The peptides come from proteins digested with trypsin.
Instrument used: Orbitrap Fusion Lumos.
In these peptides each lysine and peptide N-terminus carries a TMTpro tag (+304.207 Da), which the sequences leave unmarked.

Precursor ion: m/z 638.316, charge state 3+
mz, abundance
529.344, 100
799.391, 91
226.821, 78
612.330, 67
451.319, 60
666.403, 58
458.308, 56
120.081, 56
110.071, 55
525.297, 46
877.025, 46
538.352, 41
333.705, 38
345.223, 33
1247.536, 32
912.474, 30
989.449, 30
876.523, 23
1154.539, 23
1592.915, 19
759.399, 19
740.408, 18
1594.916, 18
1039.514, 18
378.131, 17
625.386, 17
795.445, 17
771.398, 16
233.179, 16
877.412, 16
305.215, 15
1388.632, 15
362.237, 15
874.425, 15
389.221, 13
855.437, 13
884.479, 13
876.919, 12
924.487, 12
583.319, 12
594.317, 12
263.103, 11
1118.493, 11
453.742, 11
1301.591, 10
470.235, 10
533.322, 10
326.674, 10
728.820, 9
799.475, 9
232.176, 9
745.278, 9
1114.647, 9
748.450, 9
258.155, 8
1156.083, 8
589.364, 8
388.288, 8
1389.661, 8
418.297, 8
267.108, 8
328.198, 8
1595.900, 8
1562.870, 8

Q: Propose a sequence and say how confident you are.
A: GYSFDDEEHALGLR
Probability correct: 99%
Alternatives: none

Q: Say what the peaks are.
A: 345.223 is y3, 458.308 is y4, 529.344 is y5, 666.403 is y6, 333.705 is y6++, 795.445 is y7, 924.487 is y8, 1039.514 is y9, 1154.539 is y10, 1388.632 is y12, 362.237 is b1, 525.297 is b2, 612.330 is b3, 759.399 is b4, 874.425 is b5, 989.449 is b6, 1118.493 is b7, 1247.536 is b8, 328.198 is y3-NH3, 389.221 is y7-H2O++, 453.742 is y8-H2O++, 594.317 is b3-H2O, 263.103 is int. FD, 267.108 is int. EH, 378.131 is int. FDD, 110.071 is imm(H), 120.081 is imm(F), 305.215 is whole tag